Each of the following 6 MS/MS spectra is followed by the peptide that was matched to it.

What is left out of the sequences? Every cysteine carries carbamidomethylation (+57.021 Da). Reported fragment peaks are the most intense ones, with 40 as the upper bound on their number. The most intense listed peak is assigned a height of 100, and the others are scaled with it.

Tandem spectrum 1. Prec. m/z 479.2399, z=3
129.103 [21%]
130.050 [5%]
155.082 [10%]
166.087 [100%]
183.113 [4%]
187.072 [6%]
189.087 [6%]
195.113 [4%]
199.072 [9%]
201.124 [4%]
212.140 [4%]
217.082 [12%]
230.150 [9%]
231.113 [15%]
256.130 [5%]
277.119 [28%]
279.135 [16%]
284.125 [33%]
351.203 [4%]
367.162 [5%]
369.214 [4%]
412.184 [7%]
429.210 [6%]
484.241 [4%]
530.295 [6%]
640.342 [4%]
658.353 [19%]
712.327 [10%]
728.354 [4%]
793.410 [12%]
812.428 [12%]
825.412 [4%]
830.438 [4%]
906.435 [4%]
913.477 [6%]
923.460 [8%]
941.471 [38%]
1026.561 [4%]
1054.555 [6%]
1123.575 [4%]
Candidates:
* TKKGDQPGELSEF 99%
Formula: C62H98N16O23; Cleavages seen: 7 of 12; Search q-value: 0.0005; From protein: Complex I-B14.7 (nduf-11, Q17512); Measured neutral mass: 1434.698 Da
Fragment matches: internal PG at 155.082, y1 at 166.087, internal LS-H2O at 183.113, internal GE at 187.072, internal SE-CO at 189.087, internal SE-H2O at 199.072, internal LS at 201.124, b2-H2O at 212.140, internal SE at 217.082, b2 at 230.150, y2-H2O at 277.119, internal PGE at 284.125, internal QPGE at 412.184, internal KGDQ at 429.210, internal PGELS at 484.241, b5 at 530.295, b6-H2O at 640.342, b6 at 658.353, b8 at 812.428, a9 at 913.477, b9-H2O at 923.460, b9 at 941.471, a10 at 1026.561, b10 at 1054.555, b11-H2O at 1123.575

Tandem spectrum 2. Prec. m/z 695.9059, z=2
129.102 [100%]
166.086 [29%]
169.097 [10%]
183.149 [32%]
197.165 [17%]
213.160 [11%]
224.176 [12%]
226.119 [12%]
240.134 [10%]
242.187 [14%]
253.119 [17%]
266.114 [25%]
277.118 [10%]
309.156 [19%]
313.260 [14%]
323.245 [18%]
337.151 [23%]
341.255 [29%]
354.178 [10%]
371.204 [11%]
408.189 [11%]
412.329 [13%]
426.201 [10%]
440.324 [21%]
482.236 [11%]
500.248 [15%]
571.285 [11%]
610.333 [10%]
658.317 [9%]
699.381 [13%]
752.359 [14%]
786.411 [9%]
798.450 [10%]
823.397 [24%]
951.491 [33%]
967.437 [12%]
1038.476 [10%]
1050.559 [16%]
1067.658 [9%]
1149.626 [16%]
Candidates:
* KLVVKAGNKEASF 99%
Formula: C63H107N17O18; Cleavages seen: 8 of 12; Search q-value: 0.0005; From protein: Lamin-1 (lmn-1, Q21443); Measured neutral mass: 1389.797 Da
Fragment matches: y1 at 166.086, b2-H2O at 224.176, b2 at 242.187, y2 at 253.119, a3 at 313.260, b3-H2O at 323.245, b3 at 341.255, internal KAGN at 371.204, a4 at 412.329, b4 at 440.324, y7 at 752.359, y8 at 823.397, y9 at 951.491, y10 at 1050.559, b10 at 1067.658, y11 at 1149.626

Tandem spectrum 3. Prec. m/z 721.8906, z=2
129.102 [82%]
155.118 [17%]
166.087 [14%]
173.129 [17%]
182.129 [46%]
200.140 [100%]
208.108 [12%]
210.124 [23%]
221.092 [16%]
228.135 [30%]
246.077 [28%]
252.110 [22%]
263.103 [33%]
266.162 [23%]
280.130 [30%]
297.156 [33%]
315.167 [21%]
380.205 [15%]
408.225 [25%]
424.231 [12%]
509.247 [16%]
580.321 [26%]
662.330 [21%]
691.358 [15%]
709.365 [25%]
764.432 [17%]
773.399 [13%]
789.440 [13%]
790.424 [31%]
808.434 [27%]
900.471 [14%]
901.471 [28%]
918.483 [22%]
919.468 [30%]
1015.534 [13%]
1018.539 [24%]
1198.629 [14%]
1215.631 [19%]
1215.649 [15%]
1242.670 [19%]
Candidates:
* QVSINHKEVKNF 99%
Formula: C64H103N19O19; Cleavages seen: 7 of 11; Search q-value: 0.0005; From protein: 32 kDa beta-galactoside-binding lectin lec-3 (lec-3, Q09581); Measured neutral mass: 1441.767 Da
Fragment matches: y1 at 166.087, a2 at 200.140, b2-H2O at 210.124, b2 at 228.135, internal NH at 252.110, y2-NH3 at 263.103, internal HK at 266.162, y2 at 280.130, b3-H2O at 297.156, b3 at 315.167, internal NHK at 380.205, y3 at 408.225, internal NHKE at 509.247, b6-NH3 at 662.330, y6 at 764.432, b7-H2O at 789.440, b7-NH3 at 790.424, b8-H2O at 918.483, b8-NH3 at 919.468, y8 at 1015.534, b9-NH3 at 1018.539, y10-NH3 at 1198.629, y10 at 1215.649

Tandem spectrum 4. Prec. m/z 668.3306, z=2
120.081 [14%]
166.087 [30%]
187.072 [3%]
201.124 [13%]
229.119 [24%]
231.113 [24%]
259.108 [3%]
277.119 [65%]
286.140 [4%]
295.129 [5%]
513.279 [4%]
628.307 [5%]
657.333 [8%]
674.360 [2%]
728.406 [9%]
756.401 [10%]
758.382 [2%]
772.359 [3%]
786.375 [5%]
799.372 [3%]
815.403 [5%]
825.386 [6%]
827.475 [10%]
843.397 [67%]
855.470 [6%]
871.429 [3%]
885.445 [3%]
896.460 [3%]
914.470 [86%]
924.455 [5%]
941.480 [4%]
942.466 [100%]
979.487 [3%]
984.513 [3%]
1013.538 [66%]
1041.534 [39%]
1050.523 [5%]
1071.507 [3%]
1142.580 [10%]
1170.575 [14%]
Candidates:
* ADVARDGTGVVEF 99%
Formula: C57H90N16O21; Cleavages seen: 10 of 12; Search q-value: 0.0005; From protein: Probable splicing factor, arginine/serine-rich 3 (rsp-3, Q9NEW6); Measured neutral mass: 1334.647 Da
Fragment matches: imm. F at 120.081, y1 at 166.087, b2 at 187.072, internal VE-CO at 201.124, internal VE at 229.119, y2-H2O at 277.119, b3 at 286.140, y2 at 295.129, b5 at 513.279, b6 at 628.307, a8 at 758.382, b8 at 786.375, a9 at 815.403, b9-H2O at 825.386, b9 at 843.397, a10 at 914.470, b10-H2O at 924.455, b10 at 942.466, y9 at 979.487, a11 at 1013.538, b11 at 1041.534, y10 at 1050.523, a12 at 1142.580, b12 at 1170.575

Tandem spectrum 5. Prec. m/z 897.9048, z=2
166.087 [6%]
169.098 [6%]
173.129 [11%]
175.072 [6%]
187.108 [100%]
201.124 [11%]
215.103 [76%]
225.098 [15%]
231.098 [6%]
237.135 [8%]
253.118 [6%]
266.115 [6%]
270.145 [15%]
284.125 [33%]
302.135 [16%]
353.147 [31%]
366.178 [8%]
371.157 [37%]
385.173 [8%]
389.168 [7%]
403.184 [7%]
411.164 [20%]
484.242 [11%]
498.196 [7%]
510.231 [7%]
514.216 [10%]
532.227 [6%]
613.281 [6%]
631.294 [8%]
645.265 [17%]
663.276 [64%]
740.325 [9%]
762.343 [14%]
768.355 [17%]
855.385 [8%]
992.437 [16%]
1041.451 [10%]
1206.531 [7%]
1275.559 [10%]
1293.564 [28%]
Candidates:
* DVSSISDVTEVHSADSF 99%
Formula: C75H115N19O32; Cleavages seen: 10 of 16; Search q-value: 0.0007; From protein: Probable electron transfer flavoprotein subunit alpha, mitochondrial (F27D4.1, Q93615); Measured neutral mass: 1793.795 Da
Fragment matches: y1 at 166.087, internal SI-CO at 173.129, internal SS at 175.072, a2 at 187.108, internal SI at 201.124, b2 at 215.103, internal HS at 225.098, internal TE at 231.098, internal VH at 237.135, y2 at 253.118, b3-H2O at 284.125, b3 at 302.135, internal EVH at 366.178, b4-H2O at 371.157, b4 at 389.168, internal SISD at 403.184, internal HSAD at 411.164, b5-H2O at 484.242, y6-H2O at 645.265, y6 at 663.276, y7 at 762.343, y9 at 992.437, y11 at 1206.531, y12-H2O at 1275.559, y12 at 1293.564

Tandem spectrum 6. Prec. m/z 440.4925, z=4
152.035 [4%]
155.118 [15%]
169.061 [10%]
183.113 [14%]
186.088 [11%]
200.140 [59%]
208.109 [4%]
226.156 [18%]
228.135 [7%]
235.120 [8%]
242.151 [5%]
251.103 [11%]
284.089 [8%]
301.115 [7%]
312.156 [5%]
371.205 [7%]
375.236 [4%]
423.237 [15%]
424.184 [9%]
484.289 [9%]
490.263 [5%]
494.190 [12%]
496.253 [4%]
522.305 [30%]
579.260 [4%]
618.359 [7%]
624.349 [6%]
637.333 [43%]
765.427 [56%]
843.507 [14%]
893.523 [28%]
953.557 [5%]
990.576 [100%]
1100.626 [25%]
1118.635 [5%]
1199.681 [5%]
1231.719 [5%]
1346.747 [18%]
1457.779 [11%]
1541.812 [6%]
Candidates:
* NIGQDIQPKKDVTRF 99%
Formula: C77H127N23O24; Cleavages seen: 10 of 14; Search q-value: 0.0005; From protein: Large ribosomal subunit protein eL8 (rpl-7A, Q966C6); Measured neutral mass: 1757.941 Da
Fragment matches: internal GQ at 186.088, a2 at 200.140, internal PK at 226.156, b2 at 228.135, internal IQ at 242.151, internal GQD at 301.115, y3 at 423.237, y4 at 522.305, y5 at 637.333, y6 at 765.427, y7 at 893.523, y8 at 990.576, y9-H2O at 1100.626, y9 at 1118.635, y10 at 1231.719, y11 at 1346.747, y12-NH3 at 1457.779

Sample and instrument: Taxon: Caenorhabditis elegans. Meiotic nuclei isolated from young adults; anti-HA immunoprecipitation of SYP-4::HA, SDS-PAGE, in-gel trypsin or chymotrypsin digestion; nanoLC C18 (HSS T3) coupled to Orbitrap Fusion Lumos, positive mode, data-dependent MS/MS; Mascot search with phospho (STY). Conditions of this sample: strain: syp-4::ha(ie29); gfp::cosa-1(meIs8); genotype: HA-tagged SYP-4, GFP-tagged COSA-1; material: meiotic nuclei from germline; time: young adult (48 hours after L1); medium: peptone-enriched nematode growth medium with E. coli OP50; treatment: bait: anti-HA antibody (SYP-4::HA); extract: anti-HA immunoprecipitation, in-gel digestion. Proteins were digested with chymotrypsin.